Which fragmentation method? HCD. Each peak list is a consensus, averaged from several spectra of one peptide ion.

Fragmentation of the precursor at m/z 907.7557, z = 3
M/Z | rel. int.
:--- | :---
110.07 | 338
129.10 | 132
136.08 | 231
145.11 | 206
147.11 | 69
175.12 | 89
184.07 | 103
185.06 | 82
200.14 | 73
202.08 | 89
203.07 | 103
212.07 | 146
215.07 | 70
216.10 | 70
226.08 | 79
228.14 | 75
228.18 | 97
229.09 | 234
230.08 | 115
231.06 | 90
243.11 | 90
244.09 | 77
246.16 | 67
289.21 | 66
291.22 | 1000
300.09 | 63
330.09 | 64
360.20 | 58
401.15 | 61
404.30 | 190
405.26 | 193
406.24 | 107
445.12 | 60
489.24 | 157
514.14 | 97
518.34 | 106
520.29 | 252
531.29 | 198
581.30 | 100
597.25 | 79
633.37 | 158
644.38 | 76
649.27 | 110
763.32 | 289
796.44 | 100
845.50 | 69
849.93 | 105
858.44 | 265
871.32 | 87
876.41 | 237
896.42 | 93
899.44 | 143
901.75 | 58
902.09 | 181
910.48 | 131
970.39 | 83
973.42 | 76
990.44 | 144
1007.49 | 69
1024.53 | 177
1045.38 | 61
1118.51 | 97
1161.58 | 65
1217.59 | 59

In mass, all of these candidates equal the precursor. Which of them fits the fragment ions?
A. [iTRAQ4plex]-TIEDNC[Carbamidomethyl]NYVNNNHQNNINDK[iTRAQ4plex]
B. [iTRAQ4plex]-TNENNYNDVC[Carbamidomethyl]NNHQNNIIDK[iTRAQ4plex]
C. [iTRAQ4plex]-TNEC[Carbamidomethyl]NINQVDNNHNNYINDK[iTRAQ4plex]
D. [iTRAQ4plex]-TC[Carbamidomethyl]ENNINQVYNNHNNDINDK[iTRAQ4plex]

(C)

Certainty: 0.99
What each peak is: y1 291.22 | immonium H 110.07 | b5 763.32 | y3 520.29 | b6 876.41 | NN internal 229.09 | immonium Y 136.08 | cleaved tag 145.11 | parent-NH3³⁺ 902.09 | y7 1024.53 | y4 633.37 | b3 489.24 | b7 990.44 | y6 910.48 | DN internal 230.08 | b4 649.27 | y2 406.24 | y8²⁺ 581.30 | y5 796.44 | b8 1118.51 | NQ internal 243.11 | DN-CO internal 202.08 | NE-H2O internal 226.08 | NE internal 244.09 | b7-NH3 973.42 | NI internal 228.14 | NI-CO internal 200.14 | NE-CO internal 216.10 | y7-NH3 1007.49 | b1 246.16 | y8 1161.58 | b9 1217.59 | b2 360.20 | parent-H2O³⁺ 901.75